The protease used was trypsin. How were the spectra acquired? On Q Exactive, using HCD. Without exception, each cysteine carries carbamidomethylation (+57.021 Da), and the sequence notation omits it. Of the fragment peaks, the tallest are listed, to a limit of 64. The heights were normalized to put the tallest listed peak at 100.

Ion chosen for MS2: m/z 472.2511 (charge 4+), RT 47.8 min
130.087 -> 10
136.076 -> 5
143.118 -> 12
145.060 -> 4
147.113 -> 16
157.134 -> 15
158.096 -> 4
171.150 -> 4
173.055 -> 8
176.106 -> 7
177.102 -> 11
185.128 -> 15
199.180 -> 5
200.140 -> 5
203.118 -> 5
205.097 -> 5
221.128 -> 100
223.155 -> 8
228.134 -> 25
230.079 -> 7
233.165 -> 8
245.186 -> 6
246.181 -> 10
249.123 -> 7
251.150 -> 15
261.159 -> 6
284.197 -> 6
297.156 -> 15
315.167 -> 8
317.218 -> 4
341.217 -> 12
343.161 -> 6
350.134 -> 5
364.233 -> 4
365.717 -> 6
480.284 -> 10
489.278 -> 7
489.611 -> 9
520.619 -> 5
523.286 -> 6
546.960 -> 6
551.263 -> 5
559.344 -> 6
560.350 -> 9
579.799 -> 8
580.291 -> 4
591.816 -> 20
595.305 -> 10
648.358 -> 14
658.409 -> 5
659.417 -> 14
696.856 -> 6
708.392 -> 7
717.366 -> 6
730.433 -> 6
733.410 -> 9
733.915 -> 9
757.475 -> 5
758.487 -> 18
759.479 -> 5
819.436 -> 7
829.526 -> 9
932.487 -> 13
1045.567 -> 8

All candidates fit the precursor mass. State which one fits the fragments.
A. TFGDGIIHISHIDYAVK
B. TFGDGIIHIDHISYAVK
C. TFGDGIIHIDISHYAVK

Best fit: A
Number of matched b and y ions: 15 for A, 13 for B and 13 for C.

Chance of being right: 0.99
Peak labels:
* 130.087 = y1-NH3
* 136.076 = imm Y
* 145.060 = int. GD-CO
* 147.113 = y1
* 173.055 = int. GD
* 177.102 = int. FG-CO
* 205.097 = int. FG
* 221.128 = a2
* 223.155 = int. IH-CO
* 230.079 = int. GDG
* 246.181 = y2
* 249.123 = b2
* 251.150 = int. IH
* 284.197 = int. GII
* 317.218 = y3
* 343.161 = int. GDGI
* 350.134 = int. DYA
* 364.233 = int. IIH
* 480.284 = y4
* 489.278 = y13^3+
* 489.611 = y13^3+ iso1
* 523.286 = y9^2+
* 591.816 = y10^2+
* 595.305 = y5
* 648.358 = y11^2+
* 708.392 = y6
* 733.410 = y13^2+
* 733.915 = y13^2+ iso1
* 819.436 = y15^2+
* 932.487 = y8
* 1045.567 = y9